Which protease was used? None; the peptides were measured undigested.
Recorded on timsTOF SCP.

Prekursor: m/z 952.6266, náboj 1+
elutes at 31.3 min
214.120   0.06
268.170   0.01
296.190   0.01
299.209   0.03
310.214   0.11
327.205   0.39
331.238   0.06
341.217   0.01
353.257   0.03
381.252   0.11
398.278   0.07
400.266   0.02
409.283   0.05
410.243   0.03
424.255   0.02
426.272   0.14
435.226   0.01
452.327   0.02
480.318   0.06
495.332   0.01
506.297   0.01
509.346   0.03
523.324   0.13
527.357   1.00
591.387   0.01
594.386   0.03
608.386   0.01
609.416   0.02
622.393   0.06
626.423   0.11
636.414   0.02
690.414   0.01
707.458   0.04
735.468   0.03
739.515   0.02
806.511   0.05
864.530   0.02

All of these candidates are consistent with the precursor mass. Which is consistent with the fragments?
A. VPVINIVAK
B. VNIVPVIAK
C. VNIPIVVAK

Answer: B

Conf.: very high
Ions assigned: {"b2": 214.120, "a3": 299.209, "int. IVP": 310.214, "b3": 327.205, "y3": 331.238, "int. PVIA": 381.252, "a4": 398.278, "int. IVPV": 409.283, "int. NIVP": 424.255, "b4": 426.272, "a5": 495.332, "b5-NH3": 506.297, "b5": 523.324, "y5": 527.357, "b6": 622.393, "y6": 626.423, "b7": 735.468, "y7": 739.515, "b8": 806.511}